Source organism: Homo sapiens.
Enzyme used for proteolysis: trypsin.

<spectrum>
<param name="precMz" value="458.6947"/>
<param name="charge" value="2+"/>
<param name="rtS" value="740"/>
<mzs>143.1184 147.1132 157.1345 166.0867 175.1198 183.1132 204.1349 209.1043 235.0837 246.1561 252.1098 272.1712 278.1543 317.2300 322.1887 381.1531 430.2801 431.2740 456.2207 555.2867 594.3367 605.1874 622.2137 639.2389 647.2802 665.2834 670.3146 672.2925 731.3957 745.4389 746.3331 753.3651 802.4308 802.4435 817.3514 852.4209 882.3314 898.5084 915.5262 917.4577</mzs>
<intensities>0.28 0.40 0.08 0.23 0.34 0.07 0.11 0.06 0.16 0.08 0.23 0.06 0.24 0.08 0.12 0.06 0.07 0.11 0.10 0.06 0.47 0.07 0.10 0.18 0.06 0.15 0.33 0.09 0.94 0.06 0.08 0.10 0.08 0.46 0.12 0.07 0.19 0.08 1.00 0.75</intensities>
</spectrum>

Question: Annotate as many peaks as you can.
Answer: 147.1132: y1, 278.1543: y2, 665.2834: y5, 252.1098: b2, 381.1531: b3, 639.2389: b5, 235.0837: b2-NH3, 622.2137: b5-NH3

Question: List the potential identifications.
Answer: NHEEEMK - confident

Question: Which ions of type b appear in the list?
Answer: b2, b3 and b5.